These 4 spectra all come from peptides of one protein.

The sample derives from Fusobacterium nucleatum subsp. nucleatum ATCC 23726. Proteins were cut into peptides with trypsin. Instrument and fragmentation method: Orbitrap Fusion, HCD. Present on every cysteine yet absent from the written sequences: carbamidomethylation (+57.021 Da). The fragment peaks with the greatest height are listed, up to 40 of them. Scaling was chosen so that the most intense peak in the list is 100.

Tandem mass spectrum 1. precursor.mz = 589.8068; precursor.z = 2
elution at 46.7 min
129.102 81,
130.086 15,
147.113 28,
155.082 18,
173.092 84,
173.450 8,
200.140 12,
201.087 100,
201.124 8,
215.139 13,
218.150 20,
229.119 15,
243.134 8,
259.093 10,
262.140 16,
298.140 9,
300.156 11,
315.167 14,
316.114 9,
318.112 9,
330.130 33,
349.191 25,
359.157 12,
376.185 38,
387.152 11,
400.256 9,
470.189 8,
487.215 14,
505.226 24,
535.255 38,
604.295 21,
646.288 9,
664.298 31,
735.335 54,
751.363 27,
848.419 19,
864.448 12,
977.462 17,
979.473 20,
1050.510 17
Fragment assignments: y1 +K (147.11) | y2 +D (262.14) | y3 +N (376.19) | y4 +E (505.23) | y5 +V (604.30) | y6 +F (751.36) | y7 +I (864.45) | y8 +D (979.47) | y9 +A (1050.51) | b2 +KA (200.14) | b3 +D (315.17) | y1-H2O (129.10) | y1-NH3 (130.09) | y3-NH3 (359.16) | y4-H2O (487.22) | b3-NH3 (298.14) | int. ADI (300.16)
Interpretation: KADIFVENDK
Est. probability: 99%
Close rivals: -
Apparently also in the isolation window: AEELAEGEMAK (2+, m/z 589.27): b2 (201.09) | y2 (218.15) | b3 (330.13) | y3 (349.19) | y5 (535.26) | y6 (664.30) | y7 (735.34) | y8 (848.42) | y9 (977.46)

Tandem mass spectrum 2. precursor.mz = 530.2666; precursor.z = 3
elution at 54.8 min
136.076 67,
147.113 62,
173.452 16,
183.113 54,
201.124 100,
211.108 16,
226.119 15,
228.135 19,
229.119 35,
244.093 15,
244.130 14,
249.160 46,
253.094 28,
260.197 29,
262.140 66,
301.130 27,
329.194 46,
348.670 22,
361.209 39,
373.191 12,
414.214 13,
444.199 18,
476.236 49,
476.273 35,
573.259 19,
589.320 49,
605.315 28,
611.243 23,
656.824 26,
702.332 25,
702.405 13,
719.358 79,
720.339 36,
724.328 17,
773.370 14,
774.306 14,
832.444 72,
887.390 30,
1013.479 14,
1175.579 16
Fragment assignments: y1 +K (147.11) | y2 +D (262.14) | y3 +V (361.21) | y4 +D (476.24) | y5 +I (589.32) | y6 +I (702.41) | y10 (1175.58) | y11++ +H (656.82) | b3 +IYH (414.21) | b7 (887.39) | b7++ (444.20) | y2-H2O (244.13) | a2 (249.16) | Imm-Y (136.08)
Interpretation: IYHDKDDIIDVDK
Est. probability: 99%
Close rivals: -
Apparently also in the isolation window: EVLNESELK (2+, m/z 530.78): b2 (229.12) | y2 (260.20) | y4 (476.27) | y5 (605.32) | y6 (719.36) | y7 (832.44)

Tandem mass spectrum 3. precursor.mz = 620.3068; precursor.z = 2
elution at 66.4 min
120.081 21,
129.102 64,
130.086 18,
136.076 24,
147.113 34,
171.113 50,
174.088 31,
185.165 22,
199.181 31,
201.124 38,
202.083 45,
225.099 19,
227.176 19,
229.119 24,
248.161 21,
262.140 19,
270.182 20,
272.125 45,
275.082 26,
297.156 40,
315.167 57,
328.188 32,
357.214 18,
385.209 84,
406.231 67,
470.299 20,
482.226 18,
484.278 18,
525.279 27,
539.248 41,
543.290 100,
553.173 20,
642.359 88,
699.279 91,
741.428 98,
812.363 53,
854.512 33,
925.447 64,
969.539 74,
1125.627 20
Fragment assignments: y1 +K (147.11) | y2 +D (262.14) | y4 +GY (482.23) | y5 +G (539.25) | y6 +C (699.28) | y7 +I (812.36) | y8 +L (925.45) | b2 +NS (202.08) | b3 +I (315.17) | y1-H2O (129.10) | y1-NH3 (130.09) | b3-H2O (297.16) | a2 (174.09) | int. CGG (275.08) | Imm-Y (136.08)
Interpretation: NSILICGGYDK
Est. probability: 99%
Close rivals: -
Apparently also in the isolation window: LGVDIVVHSATK (2+, m/z 619.86): b2 (171.11) | y2 (248.16) | b3 (270.18) | b4 (385.21) | y4 (406.23) | y5 (543.29) | y6 (642.36) | y7 (741.43) | y8 (854.51) | y9 (969.54) | y11 (1125.63)

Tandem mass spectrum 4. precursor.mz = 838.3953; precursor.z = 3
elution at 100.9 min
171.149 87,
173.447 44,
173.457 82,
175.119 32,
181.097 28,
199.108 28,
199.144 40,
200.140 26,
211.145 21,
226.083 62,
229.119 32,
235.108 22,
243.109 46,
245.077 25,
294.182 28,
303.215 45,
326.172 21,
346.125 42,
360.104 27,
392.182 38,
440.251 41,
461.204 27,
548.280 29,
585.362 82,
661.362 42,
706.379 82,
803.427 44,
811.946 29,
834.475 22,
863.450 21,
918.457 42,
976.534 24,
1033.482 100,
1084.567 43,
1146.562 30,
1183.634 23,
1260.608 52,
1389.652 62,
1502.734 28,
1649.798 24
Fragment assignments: y1 +R (175.12) | y2 +K (303.22) | y6 (803.43) | y7 +D (918.46) | y8 +D (1033.48) | y9 +I (1146.56) | y10 +N (1260.61) | y11 +E (1389.65) | y12 +I (1502.73) | y13 +F (1649.80) | b2 +NQ (243.11) | b2-NH3 (226.08) | int. TED (346.13) | int. DDE (360.10) | int. DLY (392.18)
Interpretation: NQTEDLYFIENIDDEEIEKR
Est. probability: 99%
Close rivals: -

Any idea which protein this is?
UDP-N-acetylmuramoylalanine--D-glutamate ligase (murD, Q8RDQ1).

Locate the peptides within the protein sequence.
NQTEDLYFIENIDDEEIEKR (192-211), KADIFVENDK (227-236), IYHDKDDIIDVDK (237-249), NSILICGGYDK (324-334).

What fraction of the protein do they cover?
54/432 residues (12%).